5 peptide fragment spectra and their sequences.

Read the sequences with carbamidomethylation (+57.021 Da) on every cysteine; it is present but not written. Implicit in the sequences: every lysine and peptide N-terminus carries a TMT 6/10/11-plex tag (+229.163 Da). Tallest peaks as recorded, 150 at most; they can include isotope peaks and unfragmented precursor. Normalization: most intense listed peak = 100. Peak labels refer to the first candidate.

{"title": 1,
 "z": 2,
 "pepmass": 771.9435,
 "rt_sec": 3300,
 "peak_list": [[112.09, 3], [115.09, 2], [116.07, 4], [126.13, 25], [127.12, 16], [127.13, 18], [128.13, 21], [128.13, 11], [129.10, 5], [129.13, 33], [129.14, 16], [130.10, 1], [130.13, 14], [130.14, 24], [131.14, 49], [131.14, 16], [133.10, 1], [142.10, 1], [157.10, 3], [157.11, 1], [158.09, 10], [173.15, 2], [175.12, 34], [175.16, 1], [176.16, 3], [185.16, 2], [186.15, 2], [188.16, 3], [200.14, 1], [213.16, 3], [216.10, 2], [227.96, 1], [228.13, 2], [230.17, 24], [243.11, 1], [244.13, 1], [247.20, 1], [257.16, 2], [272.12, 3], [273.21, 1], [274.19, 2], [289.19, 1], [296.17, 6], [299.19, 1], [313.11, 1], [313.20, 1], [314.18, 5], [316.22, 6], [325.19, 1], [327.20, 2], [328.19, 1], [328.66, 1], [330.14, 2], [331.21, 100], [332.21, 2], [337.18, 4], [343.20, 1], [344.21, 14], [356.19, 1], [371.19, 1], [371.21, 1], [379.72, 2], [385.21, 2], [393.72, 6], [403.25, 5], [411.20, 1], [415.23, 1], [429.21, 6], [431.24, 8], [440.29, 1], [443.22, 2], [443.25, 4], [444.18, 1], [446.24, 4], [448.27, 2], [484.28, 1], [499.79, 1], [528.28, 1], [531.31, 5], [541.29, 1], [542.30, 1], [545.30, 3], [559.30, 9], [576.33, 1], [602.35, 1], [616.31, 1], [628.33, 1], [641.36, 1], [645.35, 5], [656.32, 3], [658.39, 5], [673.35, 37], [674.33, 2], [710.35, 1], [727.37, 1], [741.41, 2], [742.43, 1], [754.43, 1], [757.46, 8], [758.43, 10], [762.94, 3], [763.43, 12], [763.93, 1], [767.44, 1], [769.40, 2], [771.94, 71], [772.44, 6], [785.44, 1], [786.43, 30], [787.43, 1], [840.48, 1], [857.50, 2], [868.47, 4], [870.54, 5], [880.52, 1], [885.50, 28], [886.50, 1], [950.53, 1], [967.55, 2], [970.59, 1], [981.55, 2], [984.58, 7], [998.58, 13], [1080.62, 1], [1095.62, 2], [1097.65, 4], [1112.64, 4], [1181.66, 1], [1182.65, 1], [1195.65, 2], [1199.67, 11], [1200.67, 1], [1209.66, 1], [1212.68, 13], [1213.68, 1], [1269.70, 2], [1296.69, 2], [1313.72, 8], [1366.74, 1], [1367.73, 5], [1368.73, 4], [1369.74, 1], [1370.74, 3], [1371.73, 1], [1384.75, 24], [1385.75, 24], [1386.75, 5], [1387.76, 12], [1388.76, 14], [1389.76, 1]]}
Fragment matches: imm. R-NH3 at 112.09, reporter ion at 126.13, reporter ion at 127.12, reporter ion at 127.13, reporter ion at 128.13, reporter ion at 128.13, internal GV-CO at 129.10, reporter ion at 129.13, reporter ion at 129.14, reporter ion at 130.13, reporter ion at 130.14, reporter ion at 131.14, reporter ion at 131.14, internal GV at 157.10, y1-H2O at 157.11, y1-NH3 at 158.09, y1 at 175.12, internal IV-CO at 185.16, internal NI-CO at 200.14, internal IV at 213.16, internal SQ at 216.10, internal NI at 228.13, tag ion at 230.17, internal QN at 243.11, y2-NH3 at 257.16, internal VDG at 272.12, y2 at 274.19, y3-H2O at 313.20, y3-NH3 at 314.18, a1 at 316.22, internal NIV at 327.20, internal LVD at 328.19, internal SQN at 330.14, y3 at 331.21, y3+i at 332.21, b1 at 344.21, internal QNI at 356.19, internal VDGV at 371.19, internal LVDG at 385.21, a2 at 403.25, y4-NH3 at 429.21, b2 at 431.24, internal NIVL at 440.29, internal SQNI at 443.22, y4 at 446.24, y5-NH3 at 528.28, a3 at 531.31, b3-H2O at 541.29, y5 at 545.30, b3 at 559.30, y6-NH3 at 641.36, a4 at 645.35, b4-NH3 at 656.32, y6 at 658.39, b4 at 673.35, y7 at 757.46, a5 at 758.43, parent-H2O²⁺ at 762.94, parent-NH3²⁺ at 763.43, parent-NH3²⁺+i at 763.93, b5-NH3 at 769.40, parent²⁺ at 771.94, parent²⁺+i at 772.44, b5 at 786.43, b5+i at 787.43, a6 at 857.50, b6-NH3 at 868.47, y8 at 870.54, b6 at 885.50, b6+i at 886.50, y9-NH3 at 967.55, a7 at 970.59, b7-NH3 at 981.55, y9 at 984.58, b7 at 998.58, b8-NH3 at 1080.62, y10-NH3 at 1095.62, b8 at 1097.65, y10 at 1112.64, y11-H2O at 1181.66, y11-NH3 at 1182.65, b9-NH3 at 1195.65, y11 at 1199.67, y11+i at 1200.67, b9 at 1212.68, b9+i at 1213.68, b10 at 1269.70
Possible identities:
#1 NSQNIVLVDGVR | 99%
Molecular formula: C63[13C]4H116N19[15N]O21
Residues whose order the peaks leave open: none

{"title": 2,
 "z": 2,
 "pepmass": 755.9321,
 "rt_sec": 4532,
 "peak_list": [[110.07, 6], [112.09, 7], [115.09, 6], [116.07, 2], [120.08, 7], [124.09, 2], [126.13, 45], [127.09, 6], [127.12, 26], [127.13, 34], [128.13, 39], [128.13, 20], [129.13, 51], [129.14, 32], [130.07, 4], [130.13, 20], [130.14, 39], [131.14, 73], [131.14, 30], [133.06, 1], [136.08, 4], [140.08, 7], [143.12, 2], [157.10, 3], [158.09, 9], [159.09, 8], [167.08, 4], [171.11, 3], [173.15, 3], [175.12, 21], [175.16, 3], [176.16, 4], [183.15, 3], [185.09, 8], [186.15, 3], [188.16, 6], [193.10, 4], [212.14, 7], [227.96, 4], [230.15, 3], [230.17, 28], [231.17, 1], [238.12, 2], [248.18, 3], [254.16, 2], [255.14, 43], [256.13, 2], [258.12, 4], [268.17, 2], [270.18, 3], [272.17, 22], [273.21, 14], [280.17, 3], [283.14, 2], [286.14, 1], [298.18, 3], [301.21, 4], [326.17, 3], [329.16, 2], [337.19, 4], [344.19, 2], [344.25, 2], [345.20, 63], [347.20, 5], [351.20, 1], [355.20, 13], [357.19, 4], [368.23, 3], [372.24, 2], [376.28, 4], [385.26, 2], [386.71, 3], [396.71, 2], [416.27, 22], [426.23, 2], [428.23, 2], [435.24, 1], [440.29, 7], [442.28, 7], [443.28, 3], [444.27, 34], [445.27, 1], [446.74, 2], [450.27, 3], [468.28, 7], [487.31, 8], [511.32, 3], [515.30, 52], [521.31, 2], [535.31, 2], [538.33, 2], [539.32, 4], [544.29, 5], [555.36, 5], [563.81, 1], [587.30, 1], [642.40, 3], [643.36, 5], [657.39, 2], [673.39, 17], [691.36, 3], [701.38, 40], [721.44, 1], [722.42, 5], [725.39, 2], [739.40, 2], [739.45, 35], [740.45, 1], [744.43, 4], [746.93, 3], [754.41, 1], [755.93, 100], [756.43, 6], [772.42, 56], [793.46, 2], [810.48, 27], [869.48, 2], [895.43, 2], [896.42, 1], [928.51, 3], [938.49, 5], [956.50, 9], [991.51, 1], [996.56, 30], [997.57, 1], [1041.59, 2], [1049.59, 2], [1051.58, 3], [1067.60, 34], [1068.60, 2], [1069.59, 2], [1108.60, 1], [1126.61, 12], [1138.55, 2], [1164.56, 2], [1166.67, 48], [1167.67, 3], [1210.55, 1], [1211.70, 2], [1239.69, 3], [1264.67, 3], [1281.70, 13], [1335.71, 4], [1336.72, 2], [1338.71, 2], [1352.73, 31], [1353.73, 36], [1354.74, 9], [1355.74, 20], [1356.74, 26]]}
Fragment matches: imm. R-NH3 at 112.09, reporter ion at 126.13, reporter ion at 127.12, reporter ion at 127.13, reporter ion at 128.13, reporter ion at 128.13, reporter ion at 129.13, reporter ion at 129.14, reporter ion at 130.13, reporter ion at 130.14, reporter ion at 131.14, reporter ion at 131.14, internal VA-CO at 143.12, internal PS-CO at 157.10, y1-NH3 at 158.09, imm. W at 159.09, internal PS-H2O at 167.08, internal VA at 171.11, y1 at 175.12, internal PS at 185.09, tag ion at 230.17, tag ion+i at 231.17, internal APS-H2O at 238.12, y2-H2O at 254.16, y2-NH3 at 255.14, internal APS at 256.13, internal AW at 258.12, internal GLP at 268.17, y2 at 272.17, internal PSI-H2O at 280.17, internal PSI at 298.18, internal AWA at 329.16, b1 at 345.20, internal PSIG at 355.20, internal VAW at 357.19, y3-NH3 at 368.23, y3 at 385.26, a2 at 416.27, internal VAWA at 428.23, y4 at 442.28, y4+i at 443.28, b2 at 444.27, b2+i at 445.27, internal PSIGL at 468.28, a3 at 487.31, b3 at 515.30, y5-NH3 at 538.33, y5 at 555.36, y6 at 642.40, a4 at 673.39, b4 at 701.38, y7-H2O at 721.44, y7-NH3 at 722.42, y7 at 739.45, y7+i at 740.45, a5 at 744.43, parent-H2O²⁺ at 746.93, parent²⁺ at 755.93, parent²⁺+i at 756.43, b5 at 772.42, y8-NH3 at 793.46, y8 at 810.48, b6 at 869.48, a7 at 928.51, b7-H2O at 938.49, b7 at 956.50, y9 at 996.56, y9+i at 997.57, a8 at 1041.59, y10-H2O at 1049.59, b8-H2O at 1051.58, y10 at 1067.60, y10+i at 1068.60, b8 at 1069.59, b9-H2O at 1108.60, b9 at 1126.61, y11 at 1166.67, y11+i at 1167.67, a10 at 1211.70, b10 at 1239.69
Possible identities:
#1 DVAWAPSIGLPR | 99%
Molecular formula: C67[13C]4H112N17[15N]O18
Residues whose order the peaks leave open: none

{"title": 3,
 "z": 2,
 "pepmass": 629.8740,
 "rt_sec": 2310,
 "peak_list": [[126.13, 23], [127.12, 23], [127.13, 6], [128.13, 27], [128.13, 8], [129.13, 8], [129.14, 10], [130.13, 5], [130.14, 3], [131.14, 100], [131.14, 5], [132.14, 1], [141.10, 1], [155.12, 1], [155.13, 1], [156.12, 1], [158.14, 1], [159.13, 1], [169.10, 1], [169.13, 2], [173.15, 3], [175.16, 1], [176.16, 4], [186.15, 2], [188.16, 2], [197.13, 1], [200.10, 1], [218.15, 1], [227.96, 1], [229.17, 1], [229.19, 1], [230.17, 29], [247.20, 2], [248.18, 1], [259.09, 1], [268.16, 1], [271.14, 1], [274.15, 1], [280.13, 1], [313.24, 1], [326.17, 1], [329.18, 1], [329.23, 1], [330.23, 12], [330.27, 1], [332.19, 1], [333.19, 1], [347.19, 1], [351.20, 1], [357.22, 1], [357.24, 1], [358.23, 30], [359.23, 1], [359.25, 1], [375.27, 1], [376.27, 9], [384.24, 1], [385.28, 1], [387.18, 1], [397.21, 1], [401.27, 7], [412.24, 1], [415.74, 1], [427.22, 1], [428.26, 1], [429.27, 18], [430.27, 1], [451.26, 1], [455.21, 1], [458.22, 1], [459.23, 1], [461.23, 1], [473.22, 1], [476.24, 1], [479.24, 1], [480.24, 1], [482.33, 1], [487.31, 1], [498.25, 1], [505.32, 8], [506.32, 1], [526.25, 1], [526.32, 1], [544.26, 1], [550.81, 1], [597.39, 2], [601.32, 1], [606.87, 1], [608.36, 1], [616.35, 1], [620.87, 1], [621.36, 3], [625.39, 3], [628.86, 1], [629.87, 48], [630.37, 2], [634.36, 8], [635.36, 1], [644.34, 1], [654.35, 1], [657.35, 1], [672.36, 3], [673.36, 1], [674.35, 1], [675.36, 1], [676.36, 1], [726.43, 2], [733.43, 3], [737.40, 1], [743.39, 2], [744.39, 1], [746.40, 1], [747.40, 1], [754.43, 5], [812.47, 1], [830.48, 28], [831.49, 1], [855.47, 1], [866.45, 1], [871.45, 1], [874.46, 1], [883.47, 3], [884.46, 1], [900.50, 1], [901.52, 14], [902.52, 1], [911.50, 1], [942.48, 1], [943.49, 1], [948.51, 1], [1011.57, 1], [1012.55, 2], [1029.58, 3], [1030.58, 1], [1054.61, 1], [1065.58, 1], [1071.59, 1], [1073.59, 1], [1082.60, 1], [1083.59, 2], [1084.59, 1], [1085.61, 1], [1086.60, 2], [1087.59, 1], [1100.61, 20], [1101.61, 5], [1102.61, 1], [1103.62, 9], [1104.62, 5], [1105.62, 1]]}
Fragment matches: reporter ion at 126.13, reporter ion at 127.12, reporter ion at 127.13, reporter ion at 128.13, reporter ion at 128.13, reporter ion at 129.13, reporter ion at 129.14, reporter ion at 130.13, reporter ion at 130.14, reporter ion at 131.14, reporter ion at 131.14, reporter ion+i at 132.14, internal AP-CO at 141.10, internal AP at 169.10, internal PV-CO at 169.13, internal PV at 197.13, tag ion at 230.17, internal EE at 259.09, internal APV at 268.16, internal PVE at 326.17, a1 at 330.23, b1 at 358.23, b1+i at 359.23, y1-NH3 at 359.25, y1 at 376.27, internal APVE at 397.21, a2 at 401.27, b2-NH3 at 412.24, y5²⁺ at 415.74, b2 at 429.27, b2+i at 430.27, y6²⁺ at 451.26, internal PVEE at 455.21, y2-H2O at 487.31, y2 at 505.32, y2+i at 506.32, b3 at 526.32, a4 at 597.39, b4-NH3 at 608.36, y3-H2O at 616.35, parent-H2O²⁺ at 620.87, parent-NH3²⁺ at 621.36, b4 at 625.39, parent²⁺ at 629.87, parent²⁺+i at 630.37, y3 at 634.36, y3+i at 635.36, a5 at 726.43, y4 at 733.43, b5-NH3 at 737.40, b5 at 754.43, y5-H2O at 812.47, y5 at 830.48, y5+i at 831.49, a6 at 855.47, b6-NH3 at 866.45, b6 at 883.47, b6+i at 884.46, y6 at 901.52, y6+i at 902.52
Possible identities:
#1 QAPVEEK | 99%
Molecular formula: C50[13C]8H97N11[15N]2O17
Residues whose order the peaks leave open: none

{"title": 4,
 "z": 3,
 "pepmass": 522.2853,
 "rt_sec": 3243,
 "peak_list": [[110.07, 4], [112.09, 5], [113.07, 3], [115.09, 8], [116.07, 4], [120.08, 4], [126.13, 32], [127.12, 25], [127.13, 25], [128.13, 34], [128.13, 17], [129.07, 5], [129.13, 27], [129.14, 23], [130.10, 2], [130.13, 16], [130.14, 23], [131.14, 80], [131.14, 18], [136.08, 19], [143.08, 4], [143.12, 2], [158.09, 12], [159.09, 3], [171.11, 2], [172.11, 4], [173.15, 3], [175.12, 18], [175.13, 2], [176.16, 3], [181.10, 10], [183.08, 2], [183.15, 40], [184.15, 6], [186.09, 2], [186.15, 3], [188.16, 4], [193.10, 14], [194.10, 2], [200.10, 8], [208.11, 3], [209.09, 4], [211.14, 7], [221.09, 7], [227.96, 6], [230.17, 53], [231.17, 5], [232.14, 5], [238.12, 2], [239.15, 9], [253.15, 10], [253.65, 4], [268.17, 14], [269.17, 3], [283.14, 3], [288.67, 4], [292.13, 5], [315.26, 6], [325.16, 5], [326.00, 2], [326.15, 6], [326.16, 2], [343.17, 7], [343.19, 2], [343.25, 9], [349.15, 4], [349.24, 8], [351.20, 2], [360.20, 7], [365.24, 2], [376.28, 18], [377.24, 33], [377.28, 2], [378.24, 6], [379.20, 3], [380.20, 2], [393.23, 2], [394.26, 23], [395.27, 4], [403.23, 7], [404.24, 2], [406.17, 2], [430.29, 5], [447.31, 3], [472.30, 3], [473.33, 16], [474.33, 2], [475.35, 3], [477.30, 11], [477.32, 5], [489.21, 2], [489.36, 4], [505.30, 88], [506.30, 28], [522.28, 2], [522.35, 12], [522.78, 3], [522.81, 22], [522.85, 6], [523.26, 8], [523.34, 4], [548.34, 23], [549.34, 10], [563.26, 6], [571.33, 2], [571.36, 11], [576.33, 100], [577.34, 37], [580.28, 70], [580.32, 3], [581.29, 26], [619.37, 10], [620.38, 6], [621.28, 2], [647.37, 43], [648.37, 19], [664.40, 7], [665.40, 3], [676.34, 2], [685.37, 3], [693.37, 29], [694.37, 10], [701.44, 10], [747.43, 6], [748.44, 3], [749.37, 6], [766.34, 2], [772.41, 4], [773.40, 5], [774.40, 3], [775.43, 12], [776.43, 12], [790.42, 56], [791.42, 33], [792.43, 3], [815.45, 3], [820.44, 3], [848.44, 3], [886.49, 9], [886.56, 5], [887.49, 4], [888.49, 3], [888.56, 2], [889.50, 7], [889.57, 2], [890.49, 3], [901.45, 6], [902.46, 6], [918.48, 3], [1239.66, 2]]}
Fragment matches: imm. R-NH3 at 112.09, internal AA-CO at 115.09, imm. F at 120.08, reporter ion at 126.13, reporter ion at 127.12, reporter ion at 127.13, reporter ion at 128.13, reporter ion at 128.13, reporter ion at 129.13, reporter ion at 129.14, reporter ion at 130.13, reporter ion at 130.14, reporter ion at 131.14, reporter ion at 131.14, imm. Y at 136.08, internal AA at 143.08, internal IG-CO at 143.12, y1-NH3 at 158.09, internal IG at 171.11, internal QA-CO at 172.11, y1 at 175.12, internal PI-CO at 183.15, internal PI-CO+i at 184.15, internal QG at 186.09, internal GY-CO at 193.10, internal GY-CO+i at 194.10, internal QA at 200.10, internal PI at 211.14, internal GY at 221.09, tag ion at 230.17, tag ion+i at 231.17, y2 at 232.14, internal PIG at 268.17, internal PIG+i at 269.17, internal YQ at 292.13, y3-NH3 at 343.17, internal GYQ at 349.15, a1 at 349.24, y3 at 360.20, b1 at 377.24, b1+i at 378.24, internal GYQG at 406.17, a2 at 477.30, b2 at 505.30, b2+i at 506.30, a3 at 548.34, a3+i at 549.34, y5-NH3 at 563.26, b3 at 576.33, b3+i at 577.34, y5 at 580.28, y5+i at 581.29, a4 at 619.37, a4+i at 620.38, b4 at 647.37, b4+i at 648.37, y6-NH3 at 676.34, y6 at 693.37, y6+i at 694.37, a5 at 747.43, a5+i at 748.44, y7-NH3 at 773.40, y7-NH3+i at 774.40, b5 at 775.43, b5+i at 776.43, y7 at 790.42, y7+i at 791.42, y7+2i at 792.43, y8-NH3 at 901.45, y8-NH3+i at 902.46, y8 at 918.48
Possible identities:
#1 FQAAQPIGYQGR | 99%
Molecular formula: C68[13C]4H110N19[15N]O19
Residues whose order the peaks leave open: G8-Y9

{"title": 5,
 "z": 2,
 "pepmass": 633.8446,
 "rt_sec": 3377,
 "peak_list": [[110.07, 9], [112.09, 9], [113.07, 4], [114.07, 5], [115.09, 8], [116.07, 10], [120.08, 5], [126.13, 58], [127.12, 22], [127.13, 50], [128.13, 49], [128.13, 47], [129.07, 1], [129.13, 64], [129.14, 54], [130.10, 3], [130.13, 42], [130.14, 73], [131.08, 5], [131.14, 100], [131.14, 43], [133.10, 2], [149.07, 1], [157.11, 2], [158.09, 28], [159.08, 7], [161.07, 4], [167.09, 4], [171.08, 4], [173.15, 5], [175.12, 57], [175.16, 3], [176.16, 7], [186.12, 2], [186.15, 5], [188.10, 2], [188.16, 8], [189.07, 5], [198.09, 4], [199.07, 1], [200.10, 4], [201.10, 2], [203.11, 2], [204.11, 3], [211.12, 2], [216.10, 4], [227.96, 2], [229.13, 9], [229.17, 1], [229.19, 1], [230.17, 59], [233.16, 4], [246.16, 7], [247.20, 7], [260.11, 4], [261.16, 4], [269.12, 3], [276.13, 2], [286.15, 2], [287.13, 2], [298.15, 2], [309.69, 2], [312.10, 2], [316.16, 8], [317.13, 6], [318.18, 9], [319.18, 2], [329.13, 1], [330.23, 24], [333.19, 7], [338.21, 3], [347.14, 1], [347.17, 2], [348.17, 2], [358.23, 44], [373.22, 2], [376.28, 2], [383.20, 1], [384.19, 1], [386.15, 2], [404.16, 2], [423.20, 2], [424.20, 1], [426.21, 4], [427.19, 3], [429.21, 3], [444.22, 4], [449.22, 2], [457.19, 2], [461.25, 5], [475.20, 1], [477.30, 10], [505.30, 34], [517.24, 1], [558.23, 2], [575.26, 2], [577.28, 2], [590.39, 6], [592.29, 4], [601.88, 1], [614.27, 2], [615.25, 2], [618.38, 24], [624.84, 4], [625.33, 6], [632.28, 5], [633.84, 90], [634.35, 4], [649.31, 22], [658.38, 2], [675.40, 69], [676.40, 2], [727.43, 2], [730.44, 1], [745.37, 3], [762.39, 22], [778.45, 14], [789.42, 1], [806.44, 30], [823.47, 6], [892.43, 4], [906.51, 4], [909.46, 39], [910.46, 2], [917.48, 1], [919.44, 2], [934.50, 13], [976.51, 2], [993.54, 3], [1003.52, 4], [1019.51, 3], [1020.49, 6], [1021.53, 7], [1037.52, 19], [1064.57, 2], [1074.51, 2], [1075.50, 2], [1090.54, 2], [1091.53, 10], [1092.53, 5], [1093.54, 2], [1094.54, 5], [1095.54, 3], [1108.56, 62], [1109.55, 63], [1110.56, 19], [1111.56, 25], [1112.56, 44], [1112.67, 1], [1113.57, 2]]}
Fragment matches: imm. R-NH3 at 112.09, imm. F at 120.08, reporter ion at 126.13, reporter ion at 127.12, reporter ion at 127.13, reporter ion at 128.13, reporter ion at 128.13, reporter ion at 129.13, reporter ion at 129.14, reporter ion at 130.13, reporter ion at 130.14, internal SA-CO at 131.08, reporter ion at 131.14, reporter ion at 131.14, y1-H2O at 157.11, y1-NH3 at 158.09, internal SA at 159.08, internal GM-CO at 161.07, y1 at 175.12, internal QS-CO at 188.10, internal GM at 189.07, internal QS-H2O at 198.09, internal QS at 216.10, y2-NH3 at 229.13, tag ion at 230.17, internal FL-CO at 233.16, y2 at 246.16, internal MQ at 260.11, internal FL at 261.16, internal QSA-H2O at 269.12, internal QSA at 287.13, y3-NH3 at 316.16, internal GMQ at 317.13, internal FLG at 318.18, internal MQS-H2O at 329.13, a1 at 330.23, y3 at 333.19, internal MQS at 347.14, b1 at 358.23, internal GMQS at 404.16, y4-NH3 at 444.22, internal FLGM at 449.22, y4 at 461.25, a2 at 477.30, b2 at 505.30, y5-NH3 at 575.26, a3 at 590.39, y5 at 592.29, b3 at 618.38, parent-H2O²⁺ at 624.84, parent-NH3²⁺ at 625.33, parent²⁺ at 633.84, parent²⁺+i at 634.35, y6 at 649.31, b4-NH3 at 658.38, b4 at 675.40, b4+i at 676.40, y7-NH3 at 745.37, y7 at 762.39, a5 at 778.45, b5-NH3 at 789.42, b5 at 806.44, y8-NH3 at 892.43, a6 at 906.51, y8 at 909.46, y8+i at 910.46, b6-NH3 at 917.48, b6 at 934.50, a7 at 993.54, b7-H2O at 1003.52, b7 at 1021.53
Possible identities:
#1 QFLGMQSAR | 99%
Molecular formula: C52[13C]4H92N15[15N]O15S
Residues whose order the peaks leave open: none

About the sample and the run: Derived from Drosophila melanogaster. The study asks how the Cul4-DDB1 substrate receptor BRWD3 controls H3K4 methylation in Drosophila. Anti-HA immunoprecipitates from embryos expressing BRWD3-HA and from Oregon-R control embryos (three biological replicates each) were TMT-labelled, pooled and analysed together to find BRWD3 interactors. Proteolytic enzyme: trypsin. Acquisition details: instrument Orbitrap Fusion, fragmentation HCD.